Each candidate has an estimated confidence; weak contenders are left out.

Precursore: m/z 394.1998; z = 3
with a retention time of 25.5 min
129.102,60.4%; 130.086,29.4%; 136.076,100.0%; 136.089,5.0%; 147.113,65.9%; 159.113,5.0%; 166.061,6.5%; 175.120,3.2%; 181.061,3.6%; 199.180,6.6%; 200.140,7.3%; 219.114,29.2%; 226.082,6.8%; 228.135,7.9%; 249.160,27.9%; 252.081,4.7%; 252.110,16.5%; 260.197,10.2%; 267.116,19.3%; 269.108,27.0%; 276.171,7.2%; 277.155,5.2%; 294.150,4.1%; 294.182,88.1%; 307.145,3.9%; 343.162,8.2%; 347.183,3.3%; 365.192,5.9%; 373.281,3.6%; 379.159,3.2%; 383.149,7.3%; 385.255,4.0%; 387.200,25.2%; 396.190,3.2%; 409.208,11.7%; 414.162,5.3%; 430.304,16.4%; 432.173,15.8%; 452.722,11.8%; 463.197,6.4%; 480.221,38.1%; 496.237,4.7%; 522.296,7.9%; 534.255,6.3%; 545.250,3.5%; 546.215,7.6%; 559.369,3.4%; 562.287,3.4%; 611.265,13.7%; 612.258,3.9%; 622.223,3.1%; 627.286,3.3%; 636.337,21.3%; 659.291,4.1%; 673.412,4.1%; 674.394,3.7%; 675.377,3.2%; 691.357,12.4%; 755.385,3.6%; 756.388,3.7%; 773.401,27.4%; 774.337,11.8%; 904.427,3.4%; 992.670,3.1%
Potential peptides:
1) LYMHNIDFK, 0.99
Mass error: +2.5 ppm; Cleavages seen: 8 of 8; Measured neutral mass: 1179.578 Da; Residues the ladder does not order: none
Fragment ions: 147.113 is y_1 +K | 294.182 is y_2 +F | 409.208 is y_3 +D | 522.296 is y_4 +I | 636.337 is y_5 +N | 773.401 is y_6 +H | 387.200 is y_6^2+ | 904.427 is y_7 +M | 452.722 is y_7^2+ | 534.255 is y_8^2+ +Y | 277.155 is b_2 +LY | 545.250 is b_4 +MH | 659.291 is b_5 +N | 129.102 is y_1-H2O | 130.086 is y_1-NH3 | 276.171 is y_2-H2O | 755.385 is y_6-H2O | 249.160 is a_2 | 200.140 is int(NI-CO) | 228.135 is int(NI) | 252.110 is int(HN) | 269.108 is int(MH) | 343.162 is int(NID) | 365.192 is int(HNI) | 383.149 is int(MHN) | 432.173 is int(YMH) | 480.221 is int(HNID) | 496.237 is int(MHNI) | 546.215 is int(YMHN) | 136.076 is imm Y

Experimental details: Sample conditions: organism: Plasmodium falciparum; strain: NF54; extract: streptavidin pull-down of biotinylated proteins; method: nanoLC-MS/MS Orbitrap Exploris 480 DDA positive mode. Proteolytic enzyme: trypsin. Note that fragmentation was by HCD.